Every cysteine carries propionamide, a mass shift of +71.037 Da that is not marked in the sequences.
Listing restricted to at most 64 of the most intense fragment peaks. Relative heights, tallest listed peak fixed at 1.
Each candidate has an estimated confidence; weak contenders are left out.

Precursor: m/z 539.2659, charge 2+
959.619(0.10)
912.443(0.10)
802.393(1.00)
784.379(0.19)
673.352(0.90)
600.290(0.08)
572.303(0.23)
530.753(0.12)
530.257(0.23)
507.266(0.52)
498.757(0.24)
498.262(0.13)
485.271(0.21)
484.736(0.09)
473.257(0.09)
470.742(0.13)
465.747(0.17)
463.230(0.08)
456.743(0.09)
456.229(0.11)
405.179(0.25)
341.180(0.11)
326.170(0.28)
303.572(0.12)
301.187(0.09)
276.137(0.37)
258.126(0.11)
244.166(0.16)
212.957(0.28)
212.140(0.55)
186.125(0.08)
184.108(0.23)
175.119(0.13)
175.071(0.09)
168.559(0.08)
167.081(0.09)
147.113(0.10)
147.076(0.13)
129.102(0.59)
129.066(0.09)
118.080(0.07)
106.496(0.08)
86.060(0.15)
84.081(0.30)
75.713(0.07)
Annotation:
- 84.081: K-NH3 immonium
- 129.102: y1-H2O
- 147.113: y1
- 212.140: b2-CH4SO
- 244.166: y2
- 258.126: b2-H2O
- 276.137: b2
- 301.187: y3
- 341.180: b3-CH4SO
- 405.179: b3
- 456.743: y9-H2O^2+
- 465.747: y9^2+
- 485.271: y5
- 507.266: precursor-CH4SO^2+
- 530.257: precursor-H2O^2+
- 530.753: precursor-NH3^2+
- 572.303: y6
- 673.352: y7
- 784.379: y8-H2O
- 802.393: y8
Suggested sequence: M[Oxidation]KETSPSGPK, 99%
Modified residues: oxidation on M1
Chemical formula: C44H76N12O17S
Theoretical neutral mass: 1076.5172 Da
Matched intensity: 67%
Organism: Bos taurus
Measured neutral mass: 1076.517 Da

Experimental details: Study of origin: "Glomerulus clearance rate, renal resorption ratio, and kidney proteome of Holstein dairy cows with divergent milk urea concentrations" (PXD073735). This sample is of Bos taurus origin. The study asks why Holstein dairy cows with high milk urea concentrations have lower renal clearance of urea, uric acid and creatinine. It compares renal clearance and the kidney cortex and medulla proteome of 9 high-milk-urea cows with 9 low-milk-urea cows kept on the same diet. Recorded for this sample: strain: German Holstein; material: kidney cortex and medulla; medium: total mixed ration, 15% crude protein. Enzyme used for proteolysis: trypsin. MS used: Q Exactive HF.